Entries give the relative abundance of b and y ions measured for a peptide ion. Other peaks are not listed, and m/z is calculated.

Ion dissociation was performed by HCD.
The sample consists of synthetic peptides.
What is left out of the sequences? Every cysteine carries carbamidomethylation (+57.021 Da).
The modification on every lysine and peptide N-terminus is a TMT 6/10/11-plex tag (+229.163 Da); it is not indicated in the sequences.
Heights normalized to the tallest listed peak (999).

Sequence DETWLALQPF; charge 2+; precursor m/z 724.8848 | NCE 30
166.086, 60 "y1";
263.139, 999 "y2";
345.197, 10 "b1";
391.198, 20 "y3";
474.240, 20 "b2";
575.287, 60 "b3";
761.367, 240 "b4";
874.451, 250 "b5";
945.488, 450 "b6";
1058.572, 230 "b7";
1186.631, 250 "b8"

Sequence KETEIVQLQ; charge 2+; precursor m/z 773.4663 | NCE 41
147.076, 160 "y1";
260.160, 50 "y2";
473.784, 999 "b4++";
530.326, 390 "b5++";
579.860, 170 "b6++";
587.428, 60 "b1";
643.890, 70 "b7++";
716.471, 60 "b2";
817.518, 40 "b3";
946.561, 290 "b4";
1059.645, 110 "b5";
1158.714, 50 "b6";
1286.772, 20 "b7"

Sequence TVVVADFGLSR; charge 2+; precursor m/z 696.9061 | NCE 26
175.119, 70 "y1";
331.218, 90 "b1";
430.286, 120 "b2";
529.355, 110 "b3";
579.325, 999 "y5";
628.423, 90 "b4";
694.352, 70 "y6";
699.460, 20 "b5";
765.389, 40 "y7";
814.487, 929 "b6";
864.457, 100 "y8";
963.526, 100 "y9";
1018.577, 50 "b8";
1062.594, 70 "y10";
1131.661, 60 "b9";
1218.693, 50 "b10"

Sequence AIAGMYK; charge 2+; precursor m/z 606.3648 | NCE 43
301.207, 999 "b1";
376.276, 559 "y1";
414.291, 500 "b2";
485.328, 270 "b3";
539.339, 300 "y2";
542.350, 410 "b4";
670.380, 100 "y3";
673.390, 230 "b5";
727.401, 290 "y4";
798.438, 330 "y5";
836.454, 70 "b6";
911.522, 110 "y6"

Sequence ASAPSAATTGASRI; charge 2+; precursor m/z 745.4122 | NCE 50
132.102, 10 "y1";
288.203, 70 "y2";
301.207, 829 "b1";
375.235, 30 "y3";
388.239, 999 "b2";
446.272, 30 "y4";
459.276, 609 "b3";
503.294, 60 "y5";
556.329, 40 "b4";
604.341, 40 "y6";
643.361, 340 "b5";
705.389, 30 "y7";
714.398, 330 "b6";
776.426, 40 "y8";
785.435, 170 "b7";
886.483, 20 "b8";
934.495, 30 "y10";
987.531, 20 "b9";
1031.548, 60 "y11"

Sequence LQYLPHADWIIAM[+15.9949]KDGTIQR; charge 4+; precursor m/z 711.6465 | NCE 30
491.290, 500 "b6++";
526.808, 250 "b7++";
574.331, 250 "y5";
584.322, 500 "b8++";
634.376, 749 "b3";
677.361, 250 "b9++";
689.390, 500 "y10++";
733.903, 250 "b10++";
747.460, 999 "b4";
838.971, 250 "y12++";
896.485, 500 "y13++";
932.003, 500 "y14++"

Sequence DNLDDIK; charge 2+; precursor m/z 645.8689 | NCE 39
345.197, 749 "b1";
376.276, 639 "y1";
459.240, 529 "b2";
489.360, 789 "y2";
572.324, 180 "b3";
604.387, 300 "y3";
687.351, 519 "b4";
719.414, 130 "y4";
802.378, 999 "b5";
832.498, 50 "y5";
915.462, 80 "b6";
946.541, 80 "y6"

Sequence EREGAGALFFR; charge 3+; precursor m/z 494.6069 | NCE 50
175.119, 999 "y1";
258.161, 170 "b2++";
322.187, 200 "y2";
322.682, 30 "b3++";
351.193, 40 "b4++";
359.213, 280 "b1";
386.711, 40 "b5++";
415.222, 400 "b6++";
450.740, 160 "b7++";
469.256, 240 "y3";
582.340, 100 "y4";
653.377, 40 "y5";
710.398, 100 "y6";
772.415, 20 "b5";
781.436, 30 "y7";
829.437, 200 "b6";
838.457, 70 "y8";
900.474, 90 "b7";
967.500, 40 "y9"

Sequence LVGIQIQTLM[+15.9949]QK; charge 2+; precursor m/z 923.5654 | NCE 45
343.254, 999 "b1";
376.276, 280 "y1";
442.323, 480 "b2";
499.344, 829 "b3";
504.334, 160 "y2";
612.428, 380 "b4";
740.487, 450 "b5";
853.571, 110 "b6";
981.629, 70 "b7";
1082.677, 20 "b8"

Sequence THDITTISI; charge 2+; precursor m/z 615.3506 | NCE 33
132.102, 122 "y1";
219.134, 707 "y2";
331.218, 24 "b1";
332.218, 97 "y3";
348.698, 999 "b4++";
399.221, 731 "b5++";
449.745, 634 "b6++";
450.245, 317 "y8++";
468.277, 122 "b2";
506.287, 49 "b7++";
549.803, 171 "b8++";
583.304, 779 "b3";
696.388, 463 "b4";
797.435, 341 "b5";
898.483, 341 "b6";
899.483, 195 "y8";
1011.567, 97 "b7"